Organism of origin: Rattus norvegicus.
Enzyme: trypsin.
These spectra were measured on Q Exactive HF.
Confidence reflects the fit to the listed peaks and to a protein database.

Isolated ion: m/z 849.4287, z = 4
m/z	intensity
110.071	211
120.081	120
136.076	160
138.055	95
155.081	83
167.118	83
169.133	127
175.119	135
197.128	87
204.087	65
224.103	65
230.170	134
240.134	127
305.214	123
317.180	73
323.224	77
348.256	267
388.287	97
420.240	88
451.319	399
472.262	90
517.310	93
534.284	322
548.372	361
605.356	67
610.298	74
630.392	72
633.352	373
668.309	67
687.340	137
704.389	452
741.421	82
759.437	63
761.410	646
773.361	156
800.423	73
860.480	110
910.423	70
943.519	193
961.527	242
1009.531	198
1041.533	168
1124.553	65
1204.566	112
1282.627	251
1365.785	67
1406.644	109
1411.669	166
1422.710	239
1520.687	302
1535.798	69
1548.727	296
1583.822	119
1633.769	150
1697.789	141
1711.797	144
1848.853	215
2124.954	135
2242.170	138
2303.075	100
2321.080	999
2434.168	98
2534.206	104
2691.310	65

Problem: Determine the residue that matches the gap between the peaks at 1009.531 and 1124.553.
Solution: The gap amounts to 115.022; the matching residue is aspartate (D) at residue mass 115.027.

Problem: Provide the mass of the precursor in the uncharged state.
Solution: That works out to 3393.686 Da: (m/z − 1.00728) × 4.

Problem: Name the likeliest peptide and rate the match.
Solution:
- [TMTpro]-DNVAGVTLPVFEHYHEGTDSYELTGLAR | high

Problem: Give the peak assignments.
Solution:
2321.08: y20
761.41: b5
704.39: b4
633.35: b3
534.28: b2
1548.73: y14
1282.63: y12
961.53: b7
1848.85: y16
110.07: imm H
1009.53: y9
943.52: b7-H2O
1411.67: y13
136.08: imm Y
773.36: internal-PVFEHY
1711.80: y15
175.12: y1
2124.95: y18
169.13: internal-PV-CO
305.21: intact tag
120.08: imm F
860.48: b6
2303.08: y20-H2O
2434.17: y21
517.31: y5
420.24: b1
197.13: internal-PV
741.42: y7-H2O
610.30: internal-PVFEH
630.39: y6
605.36: a3
2691.31: y24
1124.55: y10
759.44: y7

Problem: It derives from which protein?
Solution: V-type proton ATPase subunit D (Atp6v1d, A0A8I6A161), residues 99 to 126.

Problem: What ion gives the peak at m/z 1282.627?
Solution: The signal at m/z 1282.627 is annotated y12: the last 12 residues (GTDSYELTGLAR), charge 1+.

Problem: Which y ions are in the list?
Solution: y1, y5, y6, y7, y9, y10, y12, y13, y14, y15, y16, y18, y20, y21 and y24.

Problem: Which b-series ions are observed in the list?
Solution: b1, b2, b3, b4, b5, b6 and b7.